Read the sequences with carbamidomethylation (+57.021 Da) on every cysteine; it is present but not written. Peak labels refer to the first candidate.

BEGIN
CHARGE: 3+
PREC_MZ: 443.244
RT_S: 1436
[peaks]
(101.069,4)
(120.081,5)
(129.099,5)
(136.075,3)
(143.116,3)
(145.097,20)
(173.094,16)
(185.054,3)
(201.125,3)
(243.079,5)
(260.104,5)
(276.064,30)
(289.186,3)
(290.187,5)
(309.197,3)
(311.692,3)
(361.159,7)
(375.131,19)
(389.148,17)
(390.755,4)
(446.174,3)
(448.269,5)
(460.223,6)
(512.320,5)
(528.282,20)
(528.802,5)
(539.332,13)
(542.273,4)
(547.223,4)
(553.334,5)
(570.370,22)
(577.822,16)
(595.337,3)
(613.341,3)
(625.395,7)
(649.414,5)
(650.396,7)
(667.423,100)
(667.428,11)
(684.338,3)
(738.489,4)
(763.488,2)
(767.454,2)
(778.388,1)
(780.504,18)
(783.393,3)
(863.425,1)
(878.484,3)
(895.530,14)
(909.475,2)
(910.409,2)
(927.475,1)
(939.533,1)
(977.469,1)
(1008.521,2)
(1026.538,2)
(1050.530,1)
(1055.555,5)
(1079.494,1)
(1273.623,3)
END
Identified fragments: 570.37 [y5], 667.42 [y6], 780.50 [y7], 390.76 [y7(2+)], 895.53 [y8], 448.27 [y8(2+)], 1055.56 [y9], 528.28 [y9(2+)], 577.82 [y10(2+)], 613.34 [y11(2+)], 173.09 [b2], 547.22 [b5], 650.40 [y6-NH3], 763.49 [y7-NH3], 145.10 [a2], 260.10 [internal VC], 276.06 [internal CD], 375.13 [internal VCD], 389.15 [internal CDI]
Sequence: TAVCDIPPRGLK via the M+1 peak - very likely
Molecular formula: C57H99N17O17S

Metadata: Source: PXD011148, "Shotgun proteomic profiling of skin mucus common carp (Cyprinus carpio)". This sample is of Cyprinus carpio origin. The study examines how common carp skin mucus proteins change after exposure to the ciliate parasite Ichthyophthirius multifiliis. Fish were exposed by cohabitation with naturally infected gourami, and their skin mucus was sampled at 1 and 9 days post-exposure, alongside non-exposed controls (3 fish per group). Mucus solubilized in urea/thiourea/CHAPS lysis buffer, sonicated; 1D SDS-PAGE, silver staining, in-gel trypsin digestion; nano-LC on a 25 cm PepMap C18 column, TripleTOF 5600+ with IDA library runs and SWATH quantification. The sample: material: skin mucus; treatment: Ichthyophthirius multifiliis exposure by cohabitation; time: 9 days post-exposure; group: exposed 9 days. Proteolysis was carried out with trypsin. Which instrument? TripleTOF 5600.